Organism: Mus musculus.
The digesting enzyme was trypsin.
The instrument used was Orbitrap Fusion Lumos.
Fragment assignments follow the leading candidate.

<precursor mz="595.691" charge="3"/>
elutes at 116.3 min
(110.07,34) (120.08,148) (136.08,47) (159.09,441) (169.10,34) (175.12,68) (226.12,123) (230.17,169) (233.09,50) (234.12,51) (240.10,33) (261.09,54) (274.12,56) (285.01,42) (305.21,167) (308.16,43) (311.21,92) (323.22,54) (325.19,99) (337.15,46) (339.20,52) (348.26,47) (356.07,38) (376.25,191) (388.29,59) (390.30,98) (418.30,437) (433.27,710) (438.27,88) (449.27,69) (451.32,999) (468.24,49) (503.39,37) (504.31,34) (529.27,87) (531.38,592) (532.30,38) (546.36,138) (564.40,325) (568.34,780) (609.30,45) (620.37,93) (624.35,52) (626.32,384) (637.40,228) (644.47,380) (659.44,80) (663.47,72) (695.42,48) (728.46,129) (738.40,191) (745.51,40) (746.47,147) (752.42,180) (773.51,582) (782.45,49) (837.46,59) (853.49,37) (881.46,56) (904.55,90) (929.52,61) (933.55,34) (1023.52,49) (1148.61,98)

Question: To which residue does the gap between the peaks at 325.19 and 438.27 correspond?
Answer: Observed 113.08, residue mass 113.08, matched to leucine or isoleucine (L/I).

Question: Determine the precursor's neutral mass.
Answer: With 1.00728 as the proton mass, (m/z − 1.00728) × 3 = 1784.051 Da.

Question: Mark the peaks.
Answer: y1 +K(tmtpro) 451.32, y2 +I 564.40, y3 +V 663.47, b3 +NPI 325.19, b4 +L 438.27, b5 +W 624.35, b6 +N 738.40, b7 +V 837.46, b9 +AD 1023.52, y4-17 745.51, b3-17 308.16, imm(W) 159.09, intact tag 305.21

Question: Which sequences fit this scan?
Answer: NPILWNVADVVIK(tmtpro)
Posterior probability: 0.99

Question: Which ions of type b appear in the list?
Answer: b3, b4, b5, b6, b7 and b9.

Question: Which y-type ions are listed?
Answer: y1, y2 and y3.